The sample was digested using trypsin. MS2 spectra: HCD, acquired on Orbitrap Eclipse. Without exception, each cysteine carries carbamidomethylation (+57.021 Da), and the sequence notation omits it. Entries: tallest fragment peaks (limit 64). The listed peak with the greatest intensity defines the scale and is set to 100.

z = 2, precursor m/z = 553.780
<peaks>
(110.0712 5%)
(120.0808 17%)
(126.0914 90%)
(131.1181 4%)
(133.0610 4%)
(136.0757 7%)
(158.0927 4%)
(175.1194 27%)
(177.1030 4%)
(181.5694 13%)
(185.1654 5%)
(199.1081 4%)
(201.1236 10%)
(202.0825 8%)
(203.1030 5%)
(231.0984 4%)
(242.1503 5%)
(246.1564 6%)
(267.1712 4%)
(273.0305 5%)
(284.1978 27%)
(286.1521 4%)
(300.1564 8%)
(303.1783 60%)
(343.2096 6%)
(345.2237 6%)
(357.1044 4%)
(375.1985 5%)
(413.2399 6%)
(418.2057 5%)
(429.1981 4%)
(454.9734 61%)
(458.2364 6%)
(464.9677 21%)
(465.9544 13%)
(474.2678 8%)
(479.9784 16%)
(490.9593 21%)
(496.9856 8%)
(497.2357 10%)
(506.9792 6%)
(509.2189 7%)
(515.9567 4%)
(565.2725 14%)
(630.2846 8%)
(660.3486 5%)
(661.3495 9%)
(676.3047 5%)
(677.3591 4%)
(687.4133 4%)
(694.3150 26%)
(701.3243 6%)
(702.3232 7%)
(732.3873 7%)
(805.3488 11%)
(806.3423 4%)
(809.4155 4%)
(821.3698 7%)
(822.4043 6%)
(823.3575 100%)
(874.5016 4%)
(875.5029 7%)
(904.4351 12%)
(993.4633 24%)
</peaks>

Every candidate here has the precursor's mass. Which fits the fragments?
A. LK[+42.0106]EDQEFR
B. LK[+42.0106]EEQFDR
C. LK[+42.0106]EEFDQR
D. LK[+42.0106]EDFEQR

Candidate C. Matches (b and y ions) = 7 for A, 8 for B, 10 for C and 8 for D.

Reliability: 99%
Peaks accounted for:
120.08	F immonium
126.09	K(ac)-NH3 immonium
158.09	y1-NH3
175.12	y1
267.17	b2-NH3
284.20	b2
286.15	y2-NH3
300.16	int K[+42.0106]E
303.18	y2
413.24	b3
418.21	y3
429.20	int K[+42.0106]EE
497.24	y7^2+
565.27	y4
676.30	y5-H2O
694.32	y5
805.35	y6-H2O
823.36	y6
993.46	y7